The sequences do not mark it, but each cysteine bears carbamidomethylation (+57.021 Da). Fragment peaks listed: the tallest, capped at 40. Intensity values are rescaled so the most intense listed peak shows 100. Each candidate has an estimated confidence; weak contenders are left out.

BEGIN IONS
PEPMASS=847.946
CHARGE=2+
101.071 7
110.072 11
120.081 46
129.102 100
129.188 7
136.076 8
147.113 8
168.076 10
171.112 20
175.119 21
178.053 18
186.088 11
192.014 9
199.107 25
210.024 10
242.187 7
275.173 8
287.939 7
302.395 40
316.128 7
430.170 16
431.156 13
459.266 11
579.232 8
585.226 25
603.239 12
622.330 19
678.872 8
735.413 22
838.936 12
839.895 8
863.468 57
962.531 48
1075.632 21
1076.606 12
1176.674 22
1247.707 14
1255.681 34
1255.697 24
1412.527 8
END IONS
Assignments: 175.119 is y1 +R, 459.266 is y4 +GQV, 622.330 is y5 +Y, 735.413 is y6 +L, 863.468 is y7 +Q, 962.531 is y8 +V, 1075.632 is y9 +L, 1176.674 is y10 +T, 1247.707 is y11 +A, 186.088 is b2 +QG, 168.076 is b2-H2O, 316.128 is b3-NH3, 430.170 is b4-H2O, 431.156 is b4-NH3, 603.239 is b6-NH3, 101.071 is a1, 838.936 is precursor-H2O++, 120.081 is F immonium, 136.076 is Y immonium
Leading candidate: QGFDATLVQLYGQVR (99%)
Modified residues: none | Theoretical neutral mass: 1693.8788 Da | Explained intensity: 49% | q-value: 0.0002 | Observed mass: 1693.877 Da

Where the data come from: Enzymatic digestion was performed using trypsin. Spectra from Orbitrap Fusion. Where isotope peaks gave a fragment's charge, it was converted to its singly charged m/z.